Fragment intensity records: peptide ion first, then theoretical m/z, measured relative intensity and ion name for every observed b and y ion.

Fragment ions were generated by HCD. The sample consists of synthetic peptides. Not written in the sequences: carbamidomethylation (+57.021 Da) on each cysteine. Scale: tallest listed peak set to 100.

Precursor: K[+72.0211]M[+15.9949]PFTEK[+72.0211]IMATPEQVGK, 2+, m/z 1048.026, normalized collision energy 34
147.113	35	y1
204.134	26	y2
303.203	27	y3
348.159	59	b2
657.357	100	y6
758.404	28	y7
822.370	36	b6
829.441	23	y8
960.482	58	y9
1266.611	29	b9
1273.682	35	y11

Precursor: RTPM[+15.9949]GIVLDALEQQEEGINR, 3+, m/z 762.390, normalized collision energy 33
175.119	29	y1
251.626	2	b4 2+
258.156	7	b2
280.136	4	b5 2+
289.162	46	y2
336.679	19	b6 2+
386.213	28	b7 2+
402.246	8	y3
423.209	1	y7 2+
442.755	14	b8 2+
459.267	71	y4
500.268	30	b9 2+
502.244	7	b4
535.787	25	b10 2+
559.266	16	b5
588.310	61	y5
592.329	5	b11 2+
656.850	2	b12 2+
672.350	64	b6
717.353	79	y6
771.418	65	b7
784.909	3	b14 2+
845.411	71	y7
849.430	3	b15 2+
884.502	18	b8
973.470	75	y8
999.529	66	b9
1070.566	100	b10
1102.512	81	y9
1183.650	32	b11
1215.596	21	y10
1286.634	7	y11
1312.693	29	b12
1401.661	12	y12
1440.752	8	b13
1514.745	4	y13

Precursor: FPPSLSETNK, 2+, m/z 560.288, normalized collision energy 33
147.113	17	y1
245.128	15	b2
261.156	2	y2
362.203	7	y3
438.227	17	y8 2+
486.753	61	y9 2+
578.278	8	y5
691.362	4	y6
778.394	11	y7
859.420	5	b8
875.447	100	y8
972.500	5	y9